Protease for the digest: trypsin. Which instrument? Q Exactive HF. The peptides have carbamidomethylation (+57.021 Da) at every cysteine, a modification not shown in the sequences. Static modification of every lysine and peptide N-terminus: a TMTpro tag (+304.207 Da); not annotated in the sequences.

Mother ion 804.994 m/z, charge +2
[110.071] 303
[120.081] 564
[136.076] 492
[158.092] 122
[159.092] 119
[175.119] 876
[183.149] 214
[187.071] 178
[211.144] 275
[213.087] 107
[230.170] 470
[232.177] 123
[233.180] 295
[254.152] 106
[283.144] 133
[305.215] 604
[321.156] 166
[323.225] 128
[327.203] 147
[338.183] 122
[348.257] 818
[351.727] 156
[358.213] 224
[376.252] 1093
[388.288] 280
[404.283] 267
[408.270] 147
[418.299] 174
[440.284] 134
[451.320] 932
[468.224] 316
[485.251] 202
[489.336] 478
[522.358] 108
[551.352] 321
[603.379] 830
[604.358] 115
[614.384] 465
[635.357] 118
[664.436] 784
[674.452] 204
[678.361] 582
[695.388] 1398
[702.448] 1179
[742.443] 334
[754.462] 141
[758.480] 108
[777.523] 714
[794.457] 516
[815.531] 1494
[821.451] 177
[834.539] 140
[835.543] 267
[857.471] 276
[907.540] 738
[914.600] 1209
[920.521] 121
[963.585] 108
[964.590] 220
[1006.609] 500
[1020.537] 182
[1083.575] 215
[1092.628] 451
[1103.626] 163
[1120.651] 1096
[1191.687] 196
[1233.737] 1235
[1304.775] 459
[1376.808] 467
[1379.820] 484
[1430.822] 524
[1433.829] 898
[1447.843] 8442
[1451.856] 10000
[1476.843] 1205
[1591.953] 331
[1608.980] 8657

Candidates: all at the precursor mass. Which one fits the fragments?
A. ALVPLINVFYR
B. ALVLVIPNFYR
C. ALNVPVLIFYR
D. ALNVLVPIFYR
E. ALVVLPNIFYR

Answer: D

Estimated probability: 99%
Peak annotations: 120.081 (immonium F); 136.076 (immonium Y); 158.092 (y1-17); 175.119 (y1); 305.215 (cleaved tag); 321.156 (y2-17); 327.203 (int(LNV)); 338.183 (y2); 348.257 (a1); 358.213 (int(PIF)); 376.252 (b1); 440.284 (int(LNVL)); 468.224 (y3-17); 485.251 (y3); 489.336 (b2); 603.379 (b3); 674.452 (a4); 678.361 (y5-17); 695.388 (y5); 702.448 (b4); 794.457 (y6); 815.531 (b5); 907.540 (y7); 914.600 (b6); 1006.609 (y8); 1103.626 (y9-17); 1120.651 (y9); 1233.737 (y10); 1608.980 (precursor)